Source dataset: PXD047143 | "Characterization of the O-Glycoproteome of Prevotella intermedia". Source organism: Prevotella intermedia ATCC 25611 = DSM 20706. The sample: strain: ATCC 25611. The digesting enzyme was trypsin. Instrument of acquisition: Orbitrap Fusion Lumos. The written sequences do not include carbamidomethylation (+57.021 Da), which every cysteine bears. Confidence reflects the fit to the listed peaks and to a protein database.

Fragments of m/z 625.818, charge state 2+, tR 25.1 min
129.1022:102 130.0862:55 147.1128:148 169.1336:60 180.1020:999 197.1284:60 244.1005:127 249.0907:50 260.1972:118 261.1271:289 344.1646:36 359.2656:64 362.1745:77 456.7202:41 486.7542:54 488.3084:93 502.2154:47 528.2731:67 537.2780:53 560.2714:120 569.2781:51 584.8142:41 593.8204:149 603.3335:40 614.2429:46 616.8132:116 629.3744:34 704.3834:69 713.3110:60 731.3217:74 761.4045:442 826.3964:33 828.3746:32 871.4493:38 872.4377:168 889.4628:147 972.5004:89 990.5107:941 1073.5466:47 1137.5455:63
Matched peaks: 147.1128 (y1 +K); 260.1972 (y2 +I); 359.2656 (y3 +V); 488.3084 (y4 +E); 603.3335 (y5 +D); 704.3834 (y6 +T); 761.4045 (y7 +G); 889.4628 (y8 +Q); 990.5107 (y9 +T); 1137.5455 (y10 +M(ox)); 569.2781 (y10^2); 261.1271 (b2 +IM(ox)); 362.1745 (b3 +T); 129.1022 (y1-H2O); 130.0862 (y1-NH3); 871.4493 (y8-H2O); 872.4377 (y8-NH3); 972.5004 (y9-H2O); 486.7542 (y9-H2O^2); 1073.5466 (y10-CH4SO); 537.2780 (y10-CH4SO^2); 560.2714 (y10-H2O^2); 197.1284 (b2-CH4SO); 344.1646 (b3-H2O); 828.3746 (b8-CH4SO); 593.8204 (parent-CH4SO^2); 616.8132 (parent-H2O^2); 249.0907 (M(ox)T internal)
Sequences that fit:
1. IM(ox)TQGTDEVIK [firm]
Elemental formula: C52H91N13O20S; Theoretical neutral mass: 1249.6224 Da; Bonds covered: 10 of 10; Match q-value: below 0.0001; Measured neutral mass: 1249.621 Da; Residues the ladder does not order: none